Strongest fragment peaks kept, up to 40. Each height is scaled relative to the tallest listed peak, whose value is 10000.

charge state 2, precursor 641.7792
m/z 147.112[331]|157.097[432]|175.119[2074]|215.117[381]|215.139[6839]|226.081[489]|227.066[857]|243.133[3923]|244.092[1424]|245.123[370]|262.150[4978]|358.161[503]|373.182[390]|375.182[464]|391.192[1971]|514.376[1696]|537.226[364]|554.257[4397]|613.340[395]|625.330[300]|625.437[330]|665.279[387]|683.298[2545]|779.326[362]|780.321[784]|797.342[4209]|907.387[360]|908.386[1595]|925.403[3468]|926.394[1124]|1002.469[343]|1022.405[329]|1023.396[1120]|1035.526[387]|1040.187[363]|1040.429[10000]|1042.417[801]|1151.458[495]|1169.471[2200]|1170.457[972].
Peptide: LEDQNEYESR
P(correct): 99%
Competing matches: nothing close
Error: -2.7 ppm
Bonds covered: 9 of 9
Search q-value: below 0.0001
From protein: Oxysterol-binding protein-related protein 9 (OSBPL9, Q96SU4)
Position in protein: 657-666
Protein's organism: Homo sapiens
Order not fixed by the main ion series: none
Annotated peaks:
m/z 147.112[331] = unassigned|157.097[432] = unassigned|175.119[2074] = y1|215.117[381] = unassigned|215.139[6839] = a2|226.081[489] = unassigned|227.066[857] = unassigned|243.133[3923] = b2|244.092[1424] = DQ internal|245.123[370] = y2-NH3|262.150[4978] = y2|358.161[503] = b3|373.182[390] = y3-H2O|375.182[464] = unassigned|391.192[1971] = y3|514.376[1696] = unassigned|537.226[364] = y4-NH3|554.257[4397] = y4|613.340[395] = unassigned|625.330[300] = unassigned|625.437[330] = unassigned|665.279[387] = unassigned|683.298[2545] = y5|779.326[362] = y6-H2O|780.321[784] = y6-NH3|797.342[4209] = y6|907.387[360] = y7-H2O|908.386[1595] = unassigned|925.403[3468] = y7|926.394[1124] = unassigned|1002.469[343] = unassigned|1022.405[329] = unassigned|1023.396[1120] = y8-NH3|1035.526[387] = unassigned|1040.187[363] = unassigned|1040.429[10000] = y8|1042.417[801] = unassigned|1151.458[495] = y9-H2O|1169.471[2200] = y9|1170.457[972] = unassigned.

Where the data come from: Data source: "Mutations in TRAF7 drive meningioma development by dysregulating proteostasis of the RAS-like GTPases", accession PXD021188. The biological source of the sample is Homo sapiens. Tryptic digests of meningeal cells; about 3 µg peptides on an Ultimate 3000 RSLCnano with in-house C18 column and 140 min gradient, coupled to a Q Exactive HF; data-dependent top-16 acquisition, positive mode, HCD. Proteins were proteolysed with trypsin. The mass spectrometer used for acquisition was Q Exactive HF.